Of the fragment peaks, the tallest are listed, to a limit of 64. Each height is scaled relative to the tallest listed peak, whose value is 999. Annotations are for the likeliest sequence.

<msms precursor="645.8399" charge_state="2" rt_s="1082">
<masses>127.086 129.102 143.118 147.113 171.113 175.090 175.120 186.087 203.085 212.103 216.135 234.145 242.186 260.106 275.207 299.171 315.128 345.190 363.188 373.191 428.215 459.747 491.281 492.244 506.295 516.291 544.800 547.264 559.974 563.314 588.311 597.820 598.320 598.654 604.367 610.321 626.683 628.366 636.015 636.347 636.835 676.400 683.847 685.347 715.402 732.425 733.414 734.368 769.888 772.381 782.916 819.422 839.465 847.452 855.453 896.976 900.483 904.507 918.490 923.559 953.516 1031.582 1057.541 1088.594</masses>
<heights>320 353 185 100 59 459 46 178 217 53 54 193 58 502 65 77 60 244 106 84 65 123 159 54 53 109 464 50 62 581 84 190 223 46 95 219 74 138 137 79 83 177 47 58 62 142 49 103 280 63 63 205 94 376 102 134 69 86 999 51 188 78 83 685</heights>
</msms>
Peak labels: 129.102 y1-H2O+, 143.118 internal-GI-CO, 147.113 y1+, 171.113 internal-GI, 175.090 a2+, 203.085 b2+, 216.135 y2-H2O+, 234.145 y2+, 242.186 internal-LK, 260.106 b3+, 315.128 internal-ADQ, 363.188 y3+, 373.191 b4+, 428.215 internal-IADQ, 459.747 y8++, 491.281 y4+, 516.291 y9++, 544.800 y10++, 604.367 y5+, 610.321 y11++, 636.835 precursor-H2O++, 715.402 y6-NH3+, 732.425 y6+, 847.452 y7+, 900.483 y8-H2O+, 918.490 y8+, 1031.582 y9+, 1057.541 b10+, 1088.594 y10+
Sequence: AMGIADQLKESK
How sure: 99%
Competing matches: none found
Molecular formula: C54H95N15O19S | Matched intensity: 58% | Cleavages seen: 11 of 11 | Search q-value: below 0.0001 | Source protein: Signal recognition particle-docking protein FtsY (Amuc_0425, B2UNF1) | Precursor neutral mass: 1289.665 Da

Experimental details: The sample derives from Akkermansia muciniphila ATCC BAA-835. Conditions of this sample: strain: MucT (ATCC BAA-835); material: cells; medium: basal medium; treatment: vehicle control; time: 21 h. Proteolysis: trypsin. How were the spectra acquired? On Orbitrap Exploris 480, using HCD.